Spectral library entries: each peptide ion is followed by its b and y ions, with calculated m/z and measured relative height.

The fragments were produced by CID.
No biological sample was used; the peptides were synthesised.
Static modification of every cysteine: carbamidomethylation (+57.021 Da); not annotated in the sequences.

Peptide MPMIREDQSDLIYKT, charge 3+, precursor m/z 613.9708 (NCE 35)
229.101 20 b2
248.160 10 y2
360.141 20 b3
411.224 50 y3
437.202 40 b7++
473.225 10 b4
484.258 20 y8++
501.231 30 b8++
524.308 40 y4
541.772 40 y9++
544.747 20 b9++
602.260 230 b10++
606.293 30 y10++
629.326 20 b5
637.392 40 y5
658.802 40 b11++
684.344 40 y11++
715.344 70 b12++
740.886 100 y12++
752.419 20 y6
796.876 60 b13++
806.406 300 y13++
839.451 30 y7
854.932 999 y14++
860.923 190 b14++
967.509 30 y8

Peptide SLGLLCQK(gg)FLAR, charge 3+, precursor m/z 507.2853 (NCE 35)
201.123 60 b2
246.156 10 y2
258.145 20 b3
359.240 20 y3
371.229 20 b4
374.727 20 y5++
438.756 10 y6++
484.313 20 b5
518.771 40 y7++
575.313 90 y8++
581.308 10 b9++
631.856 20 y9++
660.366 999 y10++

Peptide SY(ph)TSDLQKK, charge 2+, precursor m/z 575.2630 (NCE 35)
275.208 90 y2
331.069 609 b2
403.266 110 y3
410.232 40 y7++
432.117 250 b3
516.350 490 y4
519.149 30 b4
531.747 130 y8++
631.377 160 y5
634.176 280 b5
718.409 360 y6
747.260 50 b6
819.457 999 y7
875.318 80 b7
1003.413 60 b8

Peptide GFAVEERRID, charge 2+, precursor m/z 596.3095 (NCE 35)
205.097 90 b2
247.129 30 y2
276.134 160 b3
344.690 150 y5++
375.203 30 b4
403.230 70 y3
409.212 20 y6++
458.746 40 y7++
473.249 999 b8++
494.265 60 y8++
504.245 40 b5
529.791 350 b9++
559.331 240 y4
567.799 270 y9++
633.288 40 b6
688.374 40 y5
789.389 40 b7
817.416 10 y6
945.490 30 b8

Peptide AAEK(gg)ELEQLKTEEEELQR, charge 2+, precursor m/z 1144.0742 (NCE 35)
416.262 120 y3
514.262 40 b4
545.304 190 y4
627.838 20 b10++
643.305 70 b5
674.347 230 y5
742.883 30 b12++
756.389 110 b6
803.389 320 y6
822.926 20 y13++
871.926 10 b14++
885.431 170 b7
887.447 40 y14++
932.432 320 y7
936.447 10 b15++
1008.516 200 y15++
1013.490 140 b8
1033.480 999 y8
1057.018 20 b17++
1073.037 50 y16++
1108.556 130 y17++
1126.574 430 b9
1161.575 659 y9
1254.669 90 b10
1274.659 430 y10
1355.717 80 b11
1402.717 350 y11
1484.759 130 b12
1531.760 310 y12
1613.802 110 b13
1644.844 260 y13
1742.844 80 b14
1773.886 110 y14
1871.887 60 b15
1984.971 30 b16

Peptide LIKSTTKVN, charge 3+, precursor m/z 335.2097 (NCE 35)
133.061 10 y1
227.175 62 b2
231.140 10 y4++
272.179 31 b5++
360.224 41 y3
389.227 639 y7++
436.284 93 b8++
445.769 999 y8++
461.272 82 y4
562.320 10 y5
649.352 72 y6

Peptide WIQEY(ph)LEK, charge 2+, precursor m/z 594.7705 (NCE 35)
276.155 110 y2
300.171 719 b2
316.638 20 y4++
389.239 140 y3
428.229 320 b3
445.189 240 y6++
501.731 60 y7++
557.272 180 b4
632.269 470 y4
761.312 949 y5
800.302 90 b5
889.370 999 y6
913.386 120 b6
1002.454 280 y7
1042.428 290 b7

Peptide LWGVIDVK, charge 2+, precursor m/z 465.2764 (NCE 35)
147.113 20 y1
246.181 110 y2
300.171 460 b2
357.192 30 b3
361.208 30 y3
408.734 30 y7++
456.261 330 b4
474.292 60 y4
569.345 10 b5
573.361 40 y5
630.382 999 y6
684.372 100 b6
783.440 30 b7
816.461 70 y7

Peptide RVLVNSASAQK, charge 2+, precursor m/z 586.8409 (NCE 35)
256.177 20 b2
275.171 140 y2
335.206 80 b6++
346.208 140 y3
353.180 40 y7++
369.261 100 b3
370.724 80 b7++
414.240 60 b8++
433.241 280 y4
449.759 40 b9++
468.329 300 b4
504.278 60 y5
513.788 180 b10++
582.372 60 b5
669.404 180 b6
705.353 120 y7
740.441 639 b7
804.421 80 y8
827.473 420 b8
898.510 999 b9
917.505 60 y9
1016.573 100 y10
1026.569 799 b10

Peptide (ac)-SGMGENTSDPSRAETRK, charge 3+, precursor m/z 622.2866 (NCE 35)
318.112 70 b3
375.133 60 b4
404.262 30 y3
472.767 430 y8++
504.176 30 b5
530.281 70 y9++
533.304 10 y4
573.797 190 y10++
604.341 80 y5
681.342 280 y12++
719.266 50 b7
731.299 60 b14++
745.863 140 y13++
774.374 999 y14++
839.894 30 y15++
859.874 10 b16++
868.405 50 y16++

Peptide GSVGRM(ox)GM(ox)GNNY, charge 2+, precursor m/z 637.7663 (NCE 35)
244.129 11 b3
296.124 114 y2
410.167 11 y3
433.186 57 b9++
457.252 159 b5
467.188 91 y4
490.208 79 b10++
516.205 420 y9++
547.229 999 b11++
565.740 431 y10++
604.287 91 b6
609.255 79 y11++
614.224 68 y5
661.309 57 b7
671.245 45 y6
808.344 340 b8
818.281 114 y7
865.365 68 b9
974.382 45 y8
979.408 250 b10
1031.403 159 y9

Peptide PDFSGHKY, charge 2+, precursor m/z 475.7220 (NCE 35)
182.081 120 y1
213.087 490 b2
310.176 260 y2
321.138 20 b6++
360.155 130 b3
369.682 130 y6++
385.185 999 b7++
427.196 90 y7++
447.187 110 b4
504.209 120 b5
591.289 250 y5
641.268 320 b6
738.357 639 y6
769.363 140 b7
853.384 210 y7

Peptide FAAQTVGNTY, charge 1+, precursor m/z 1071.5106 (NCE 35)
397.172 10 y3
418.208 90 b4
454.193 30 y4
519.256 110 b5
553.262 170 y5
618.325 579 b6
654.309 290 y6
675.346 160 b7
782.368 200 y7
789.389 320 b8
853.405 180 y8
890.437 999 b9